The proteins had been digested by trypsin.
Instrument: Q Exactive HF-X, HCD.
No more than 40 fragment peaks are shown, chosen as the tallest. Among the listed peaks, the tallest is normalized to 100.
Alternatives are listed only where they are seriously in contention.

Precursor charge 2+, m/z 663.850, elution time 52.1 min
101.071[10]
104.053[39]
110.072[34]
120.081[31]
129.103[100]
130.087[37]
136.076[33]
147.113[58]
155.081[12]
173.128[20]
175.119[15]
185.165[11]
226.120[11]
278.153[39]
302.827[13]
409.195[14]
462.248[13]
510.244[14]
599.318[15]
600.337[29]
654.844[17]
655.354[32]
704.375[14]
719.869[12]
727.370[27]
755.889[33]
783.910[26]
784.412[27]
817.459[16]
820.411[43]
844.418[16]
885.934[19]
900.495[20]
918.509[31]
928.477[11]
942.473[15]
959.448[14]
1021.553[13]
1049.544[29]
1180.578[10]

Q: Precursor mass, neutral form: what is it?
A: 1325.685 Da = 2 × (m/z − 1.00728).

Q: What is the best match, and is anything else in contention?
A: EARYIAITMMK
Match confidence: confident

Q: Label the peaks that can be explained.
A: 147.113 [y1]; 278.153 [y2]; 409.195 [y3]; 510.244 [y4]; 704.375 [b6]; 817.459 [b7]; 918.509 [b8]; 1049.544 [b9]; 1180.578 [b10]; 129.103 [y1-H2O]; 130.087 [y1-NH3]; 900.495 [b8-H2O]; 1021.553 [a9]; 654.844 [precursor-H2O^2]; 104.053 [imm M]; 136.076 [imm Y]

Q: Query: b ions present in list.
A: b6, b7, b8, b9 and b10.

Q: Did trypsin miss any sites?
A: 1; cleavage was missed after R3.